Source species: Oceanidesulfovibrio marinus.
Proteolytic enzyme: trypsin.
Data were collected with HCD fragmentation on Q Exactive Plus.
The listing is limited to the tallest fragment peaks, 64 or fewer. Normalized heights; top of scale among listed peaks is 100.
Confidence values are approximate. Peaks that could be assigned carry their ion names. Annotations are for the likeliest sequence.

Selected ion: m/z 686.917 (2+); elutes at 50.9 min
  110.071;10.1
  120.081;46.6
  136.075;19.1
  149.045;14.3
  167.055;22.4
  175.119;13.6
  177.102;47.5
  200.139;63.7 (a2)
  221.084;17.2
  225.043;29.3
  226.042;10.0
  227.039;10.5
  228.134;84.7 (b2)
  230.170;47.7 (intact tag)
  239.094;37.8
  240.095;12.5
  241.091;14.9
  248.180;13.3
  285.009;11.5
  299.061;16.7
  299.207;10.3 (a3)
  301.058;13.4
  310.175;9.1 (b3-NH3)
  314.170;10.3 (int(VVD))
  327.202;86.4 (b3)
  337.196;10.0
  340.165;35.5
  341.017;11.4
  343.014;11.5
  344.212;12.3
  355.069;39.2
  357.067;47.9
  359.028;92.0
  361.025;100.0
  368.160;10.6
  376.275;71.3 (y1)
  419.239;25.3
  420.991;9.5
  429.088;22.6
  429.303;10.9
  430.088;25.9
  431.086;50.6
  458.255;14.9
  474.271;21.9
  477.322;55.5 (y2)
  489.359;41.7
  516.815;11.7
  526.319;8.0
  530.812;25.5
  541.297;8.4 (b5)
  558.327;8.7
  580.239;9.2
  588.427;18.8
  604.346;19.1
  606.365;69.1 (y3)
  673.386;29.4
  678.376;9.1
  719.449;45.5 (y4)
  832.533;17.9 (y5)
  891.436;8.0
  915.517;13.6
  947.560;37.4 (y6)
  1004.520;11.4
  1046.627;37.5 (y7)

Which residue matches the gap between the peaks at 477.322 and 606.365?
Gap: 129.043 | Match: glutamate (E) | Residue mass: 129.043

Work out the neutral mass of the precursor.
A neutral mass of 1371.819 Da follows from (m/z − 1.00728) × 2.

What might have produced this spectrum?
NLVVDLLETK(+229.16) (0.99)

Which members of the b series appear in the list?
b2, b3 and b5.

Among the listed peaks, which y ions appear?
y1, y2, y3, y4, y5, y6 and y7.

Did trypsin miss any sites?
It has none.